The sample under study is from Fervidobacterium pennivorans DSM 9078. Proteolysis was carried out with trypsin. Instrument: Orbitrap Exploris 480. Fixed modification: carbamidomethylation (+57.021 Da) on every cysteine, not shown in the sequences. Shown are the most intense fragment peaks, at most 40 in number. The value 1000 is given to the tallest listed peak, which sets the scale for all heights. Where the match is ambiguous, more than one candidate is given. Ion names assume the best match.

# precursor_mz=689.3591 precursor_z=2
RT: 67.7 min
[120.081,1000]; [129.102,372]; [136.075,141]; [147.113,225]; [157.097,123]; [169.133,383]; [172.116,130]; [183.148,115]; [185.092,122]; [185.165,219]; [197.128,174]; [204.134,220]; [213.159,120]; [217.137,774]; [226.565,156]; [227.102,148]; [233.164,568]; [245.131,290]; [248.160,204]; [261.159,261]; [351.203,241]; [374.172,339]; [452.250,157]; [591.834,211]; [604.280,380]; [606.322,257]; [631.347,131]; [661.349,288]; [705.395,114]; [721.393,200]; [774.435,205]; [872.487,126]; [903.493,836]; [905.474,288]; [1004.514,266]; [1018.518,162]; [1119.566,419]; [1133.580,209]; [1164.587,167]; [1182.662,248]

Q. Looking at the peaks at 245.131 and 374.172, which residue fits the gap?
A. The observed gap, 129.041, agrees with the residue mass of glutamate (E), 129.043.

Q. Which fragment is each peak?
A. 147.11 y1 +K, 661.35 y6, 774.44 y7 +I, 905.47 y8 +M, 1133.58 y10 +EV, 245.13 b2 +MI, 374.17 b3 +E, 604.28 b5 +VM, 129.10 y1-18, 217.14 a2

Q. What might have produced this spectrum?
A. MIEVMISGEQIK - 99%

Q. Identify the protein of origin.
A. Hypoxanthine phosphoribosyltransferase (Ferpe_2046, H9UF00), residues 1 to 12.

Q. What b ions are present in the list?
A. b2, b3 and b5.

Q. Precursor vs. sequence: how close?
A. The computed m/z is 689.3595; the error is therefore -0.5 ppm.

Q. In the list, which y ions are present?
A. y1, y6, y7, y8 and y10.